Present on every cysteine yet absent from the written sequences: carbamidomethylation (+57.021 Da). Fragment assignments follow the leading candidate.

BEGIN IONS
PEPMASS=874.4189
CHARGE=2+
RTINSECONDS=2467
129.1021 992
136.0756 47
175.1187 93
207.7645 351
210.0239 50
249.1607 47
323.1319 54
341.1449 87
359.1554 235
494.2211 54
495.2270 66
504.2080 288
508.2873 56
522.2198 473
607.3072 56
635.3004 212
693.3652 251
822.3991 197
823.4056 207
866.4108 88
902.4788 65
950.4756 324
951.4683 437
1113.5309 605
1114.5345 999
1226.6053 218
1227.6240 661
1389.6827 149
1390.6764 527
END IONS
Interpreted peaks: 136.0756 [Y immonium], 175.1187 [y(1)], 341.1449 [b(3)-H2O], 359.1554 [b(3)], 494.2211 [a(4)], 504.2080 [b(4)-H2O], 508.2873 [y(4)], 522.2198 [b(4)], 607.3072 [a(5)], 635.3004 [b(5)], 693.3652 [y(6)], 822.3991 [y(7)], 823.4056 [y(7) 13C], 950.4756 [y(8)], 1113.5309 [y(9)], 1226.6053 [y(10)], 1389.6827 [y(11)]
Best match: DDKYIYQEGQSVFR
Conf.: 99%
Organism: Amycolatopsis mediterranei
Order not fixed by the main ion series: D1-K3, G9-Q10, S11-F13

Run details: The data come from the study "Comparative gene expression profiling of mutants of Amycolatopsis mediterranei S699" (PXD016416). Material from Amycolatopsis mediterranei S699 was analysed. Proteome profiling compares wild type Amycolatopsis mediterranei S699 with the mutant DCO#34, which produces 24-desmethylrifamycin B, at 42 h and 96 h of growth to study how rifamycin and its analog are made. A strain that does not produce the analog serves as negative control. Conditions of this sample: material: cells. Protease used: trypsin. Data acquired on Q Exactive.